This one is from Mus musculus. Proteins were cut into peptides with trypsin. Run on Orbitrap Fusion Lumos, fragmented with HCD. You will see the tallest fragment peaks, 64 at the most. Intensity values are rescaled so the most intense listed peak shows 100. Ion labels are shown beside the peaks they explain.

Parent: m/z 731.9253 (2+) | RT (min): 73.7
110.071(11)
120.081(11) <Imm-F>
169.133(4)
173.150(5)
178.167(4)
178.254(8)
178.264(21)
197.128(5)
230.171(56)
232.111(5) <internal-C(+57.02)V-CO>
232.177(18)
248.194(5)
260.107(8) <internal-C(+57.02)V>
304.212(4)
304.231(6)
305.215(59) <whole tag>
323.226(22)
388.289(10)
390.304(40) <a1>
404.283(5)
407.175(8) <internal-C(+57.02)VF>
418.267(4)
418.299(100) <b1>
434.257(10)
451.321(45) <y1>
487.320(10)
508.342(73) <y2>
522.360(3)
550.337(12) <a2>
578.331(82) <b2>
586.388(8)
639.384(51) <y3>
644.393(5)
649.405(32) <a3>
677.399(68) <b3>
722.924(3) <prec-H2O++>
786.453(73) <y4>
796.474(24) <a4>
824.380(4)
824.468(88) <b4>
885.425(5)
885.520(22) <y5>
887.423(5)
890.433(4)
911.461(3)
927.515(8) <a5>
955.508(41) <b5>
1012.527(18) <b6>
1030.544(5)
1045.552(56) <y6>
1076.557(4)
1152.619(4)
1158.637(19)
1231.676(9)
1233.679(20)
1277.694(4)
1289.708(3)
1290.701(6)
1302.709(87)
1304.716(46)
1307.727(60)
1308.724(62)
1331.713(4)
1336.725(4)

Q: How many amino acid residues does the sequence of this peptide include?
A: 7 residues.

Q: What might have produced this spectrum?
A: (+304.21)-LC(+57.02)VFMGK(+304.21)
How sure: 99%
Lower-ranked matches: none

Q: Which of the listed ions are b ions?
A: b1, b2, b3, b4, b5 and b6.

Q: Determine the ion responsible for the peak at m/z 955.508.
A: Ion b5 is the peak at m/z 955.508: the first 5 residues (LCVFM), charge 1+.

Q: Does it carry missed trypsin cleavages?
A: The peptide contains none.

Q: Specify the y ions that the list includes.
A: y1, y2, y3, y4, y5 and y6.